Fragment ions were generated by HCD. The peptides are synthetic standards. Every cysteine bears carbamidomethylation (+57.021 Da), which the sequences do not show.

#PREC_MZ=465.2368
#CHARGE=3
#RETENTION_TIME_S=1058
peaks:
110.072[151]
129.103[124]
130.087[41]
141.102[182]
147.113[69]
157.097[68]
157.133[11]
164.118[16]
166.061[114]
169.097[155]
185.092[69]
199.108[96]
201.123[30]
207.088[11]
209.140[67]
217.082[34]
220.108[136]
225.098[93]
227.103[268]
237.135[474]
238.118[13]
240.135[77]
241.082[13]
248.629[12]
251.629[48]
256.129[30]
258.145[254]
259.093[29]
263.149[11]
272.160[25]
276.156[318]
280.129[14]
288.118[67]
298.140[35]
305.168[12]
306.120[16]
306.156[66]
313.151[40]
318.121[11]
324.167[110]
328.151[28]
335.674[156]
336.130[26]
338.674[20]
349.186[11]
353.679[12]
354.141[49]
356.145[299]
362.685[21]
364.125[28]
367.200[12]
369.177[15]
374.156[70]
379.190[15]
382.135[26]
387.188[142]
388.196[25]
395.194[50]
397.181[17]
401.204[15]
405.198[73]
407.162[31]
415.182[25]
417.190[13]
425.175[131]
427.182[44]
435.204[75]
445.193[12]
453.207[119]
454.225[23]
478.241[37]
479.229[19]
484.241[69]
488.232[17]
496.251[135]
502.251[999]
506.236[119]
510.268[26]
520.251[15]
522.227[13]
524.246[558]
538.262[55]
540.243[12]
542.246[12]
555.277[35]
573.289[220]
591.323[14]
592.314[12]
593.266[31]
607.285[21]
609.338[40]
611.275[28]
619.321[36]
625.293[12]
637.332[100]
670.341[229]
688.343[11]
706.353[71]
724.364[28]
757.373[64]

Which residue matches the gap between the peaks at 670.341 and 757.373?
Gap of 87.032 observed, consistent with residue mass 87.032 for serine (S).

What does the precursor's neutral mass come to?
With 1.00728 as the proton mass, (m/z − 1.00728) × 3 = 1392.689 Da.

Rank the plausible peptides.
* VHSEAISPAPEEK, probability 99%

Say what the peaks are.
H immonium 110.07 | y1-H2O 129.10 | y1-NH3 130.09 | internal-PA-CO 141.10 | y1 147.11 | internal-SP-CO 157.10 | internal-PA 169.10 | internal-SP 185.09 | internal-PE-CO 199.11 | internal-IS 201.12 | internal-HS-H2O 207.09 | a2 209.14 | internal-SE 217.08 | internal-HS 225.10 | internal-PE 227.10 | b2 237.14 | internal-SPA-H2O 238.12 | internal-EE-H2O 241.08 | y4^2 251.63 | internal-SPA 256.13 | y2-H2O 258.15 | internal-EE 259.09 | internal-AIS 272.16 | y2 276.16 | internal-APE-H2O 280.13 | internal-SEA 288.12 | internal-APE 298.14 | b3-H2O 306.16 | b3 324.17 | y6^2 335.67 | internal-HSE-H2O 336.13 | b7-H2O^2 353.68 | internal-HSE 354.14 | internal-PEE 356.15 | b7^2 362.69 | y7^2 379.19 | y3-H2O 387.19 | internal-PAPE 395.19 | internal-SEAI 401.20 | y3 405.20 | internal-HSEA 425.18 | internal-APEE 427.18 | b4 453.21 | y4-H2O 484.24 | a5 496.25 | y4 502.25 | b5-H2O 506.24 | b5 524.25 | y5-H2O 555.28 | y5 573.29 | a6 609.34 | b6-H2O 619.32 | b6 637.33 | y6 670.34 | b7-H2O 706.35 | b7 724.36 | y7 757.37

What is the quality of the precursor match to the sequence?
Error in ppm: 0.0 (calculated m/z 465.2368).

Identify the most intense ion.
m/z 502.251 is identified as y4, representing the last 4 residues (PEEK), charge 1+.